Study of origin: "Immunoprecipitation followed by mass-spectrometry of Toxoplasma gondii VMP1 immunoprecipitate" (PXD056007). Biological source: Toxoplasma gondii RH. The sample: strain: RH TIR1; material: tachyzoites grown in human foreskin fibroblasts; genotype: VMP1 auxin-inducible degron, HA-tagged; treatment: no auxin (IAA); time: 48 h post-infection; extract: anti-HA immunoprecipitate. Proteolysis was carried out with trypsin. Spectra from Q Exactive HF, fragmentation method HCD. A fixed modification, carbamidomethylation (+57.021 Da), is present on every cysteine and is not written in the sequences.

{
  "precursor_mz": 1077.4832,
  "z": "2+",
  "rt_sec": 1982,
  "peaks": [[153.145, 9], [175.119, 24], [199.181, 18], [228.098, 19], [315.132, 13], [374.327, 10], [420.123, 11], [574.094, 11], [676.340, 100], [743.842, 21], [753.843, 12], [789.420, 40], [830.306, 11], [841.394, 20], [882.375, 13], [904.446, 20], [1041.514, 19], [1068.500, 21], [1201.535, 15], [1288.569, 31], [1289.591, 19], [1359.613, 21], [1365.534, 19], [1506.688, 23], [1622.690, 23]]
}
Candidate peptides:
* SSASSLDFASCHDIPEQFR 99%
Chemical formula: C91H136N26O33S; Backbone bonds with an ion: 9 of 18; Measured neutral mass: 2152.952 Da
Ions assigned:
* 175.12 = y1
* 228.10 = b3-H2O
* 315.13 = b4-H2O
* 676.34 = y5
* 753.84 = y12 2+
* 789.42 = y6
* 904.45 = y7
* 1041.51 = y8
* 1201.54 = y9
* 1288.57 = y10
* 1359.61 = y11
* 1365.53 = b13
* 1506.69 = y12